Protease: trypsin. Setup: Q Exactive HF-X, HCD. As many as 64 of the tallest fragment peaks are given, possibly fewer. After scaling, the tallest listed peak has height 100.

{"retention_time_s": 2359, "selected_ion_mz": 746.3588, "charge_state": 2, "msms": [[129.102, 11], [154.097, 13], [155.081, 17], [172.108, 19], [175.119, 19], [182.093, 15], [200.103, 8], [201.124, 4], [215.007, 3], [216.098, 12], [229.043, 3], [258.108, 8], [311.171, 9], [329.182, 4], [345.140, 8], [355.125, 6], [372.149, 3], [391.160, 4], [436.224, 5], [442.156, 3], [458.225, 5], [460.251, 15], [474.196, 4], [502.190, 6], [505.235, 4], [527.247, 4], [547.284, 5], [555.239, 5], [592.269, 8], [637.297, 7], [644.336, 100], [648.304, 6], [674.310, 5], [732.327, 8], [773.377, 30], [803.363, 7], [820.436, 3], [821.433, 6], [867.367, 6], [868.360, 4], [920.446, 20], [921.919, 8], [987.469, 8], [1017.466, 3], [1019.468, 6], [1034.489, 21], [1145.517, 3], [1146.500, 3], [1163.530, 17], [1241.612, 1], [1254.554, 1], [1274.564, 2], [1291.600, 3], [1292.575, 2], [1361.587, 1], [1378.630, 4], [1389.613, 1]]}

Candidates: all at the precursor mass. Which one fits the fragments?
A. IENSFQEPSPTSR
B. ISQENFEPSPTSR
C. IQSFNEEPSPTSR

It's B: ISQENFEPSPTSR. Matched b and y ions by option: 6 for A, 13 for B and 8 for C.

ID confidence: high, 99%
Peak labels: 175.119: y1 | 201.124: b2 | 216.098: internal SQ | 258.108: internal QE | 311.171: b3-H2O | 329.182: b3 | 345.140: internal SQE | 372.149: internal QEN | 391.160: internal ENF | 458.225: b4 | 460.251: y4 | 547.284: y5 | 555.239: b5-NH3 | 637.297: y11-H2O²⁺ | 644.336: y6 | 773.377: y7 | 920.446: y8 | 1017.466: y9-NH3 | 1034.489: y9 | 1145.517: y10-H2O | 1146.500: y10-NH3 | 1163.530: y10 | 1274.564: y11-NH3 | 1291.600: y11 | 1361.587: y12-NH3 | 1378.630: y12